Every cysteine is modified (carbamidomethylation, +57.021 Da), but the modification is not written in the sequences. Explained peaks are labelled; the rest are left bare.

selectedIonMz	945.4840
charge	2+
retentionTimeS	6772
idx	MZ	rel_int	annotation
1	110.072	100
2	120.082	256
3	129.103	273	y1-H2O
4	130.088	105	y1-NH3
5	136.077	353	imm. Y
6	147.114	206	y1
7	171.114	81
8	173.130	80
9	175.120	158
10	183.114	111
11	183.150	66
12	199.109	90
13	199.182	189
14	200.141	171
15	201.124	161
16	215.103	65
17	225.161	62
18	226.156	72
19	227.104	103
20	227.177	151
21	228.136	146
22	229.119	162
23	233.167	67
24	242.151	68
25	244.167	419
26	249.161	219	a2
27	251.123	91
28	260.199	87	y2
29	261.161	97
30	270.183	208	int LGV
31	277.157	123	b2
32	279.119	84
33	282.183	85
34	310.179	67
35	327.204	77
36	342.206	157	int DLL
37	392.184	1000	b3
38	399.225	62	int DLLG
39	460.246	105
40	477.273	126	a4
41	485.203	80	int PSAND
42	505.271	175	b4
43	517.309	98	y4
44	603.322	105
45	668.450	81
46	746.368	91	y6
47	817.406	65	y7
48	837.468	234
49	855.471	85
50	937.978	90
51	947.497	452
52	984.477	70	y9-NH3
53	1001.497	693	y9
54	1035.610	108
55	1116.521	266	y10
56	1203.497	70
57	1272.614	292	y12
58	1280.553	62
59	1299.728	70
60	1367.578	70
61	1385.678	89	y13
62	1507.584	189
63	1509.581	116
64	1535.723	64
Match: LYDLLGVDPSANDQEIK (99%)
PTMs: none
Molecular formula: C83H132N20O30
Bond coverage: 11 of 16
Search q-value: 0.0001

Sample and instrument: The sample was sourced from Candida albicans. Conditions of this sample: material: isolated mitochondria; extract: FASP trypsin digest. The peptides come from proteins digested with trypsin. For these measurements the instrument was LTQ Orbitrap Elite and fragmentation was done by HCD.